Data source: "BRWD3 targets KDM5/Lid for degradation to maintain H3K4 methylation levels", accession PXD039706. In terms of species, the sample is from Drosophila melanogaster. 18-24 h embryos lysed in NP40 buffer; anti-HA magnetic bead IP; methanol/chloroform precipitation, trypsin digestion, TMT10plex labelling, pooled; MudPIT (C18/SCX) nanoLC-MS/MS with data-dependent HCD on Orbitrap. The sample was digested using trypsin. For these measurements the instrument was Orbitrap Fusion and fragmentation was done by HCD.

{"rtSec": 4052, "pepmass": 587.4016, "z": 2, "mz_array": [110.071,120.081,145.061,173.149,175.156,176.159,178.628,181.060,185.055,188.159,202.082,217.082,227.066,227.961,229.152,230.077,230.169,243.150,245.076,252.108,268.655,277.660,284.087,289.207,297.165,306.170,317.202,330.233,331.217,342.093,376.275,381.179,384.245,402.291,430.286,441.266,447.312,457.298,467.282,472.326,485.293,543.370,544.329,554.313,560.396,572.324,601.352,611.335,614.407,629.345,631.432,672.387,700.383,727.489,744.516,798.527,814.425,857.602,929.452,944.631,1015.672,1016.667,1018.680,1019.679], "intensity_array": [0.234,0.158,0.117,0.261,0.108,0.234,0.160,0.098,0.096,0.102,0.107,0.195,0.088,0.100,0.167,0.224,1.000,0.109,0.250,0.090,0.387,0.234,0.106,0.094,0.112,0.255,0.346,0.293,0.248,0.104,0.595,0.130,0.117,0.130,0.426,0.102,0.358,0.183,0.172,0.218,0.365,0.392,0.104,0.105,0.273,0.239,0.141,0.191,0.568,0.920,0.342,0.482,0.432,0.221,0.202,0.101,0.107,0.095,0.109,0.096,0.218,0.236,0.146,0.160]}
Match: (tmt)-SLLAIAK(tmt) (prob. 80%); else (tmt)-SILALAK(tmt) (prob. 15%)
Leucine and isoleucine cannot be told apart here.
Observed mass: 1172.789 Da
Ion assignments for the leading candidate: intact tag = 230.17; a1 = 289.21; b1 = 317.20; y1 = 376.28; a2 = 402.29; b2 = 430.29; y2 = 447.31; b3 = 543.37; y3 = 560.40; b4 = 614.41; y4 = 631.43; b5 = 727.49; y5 = 744.52; b6 = 798.53; y6 = 857.60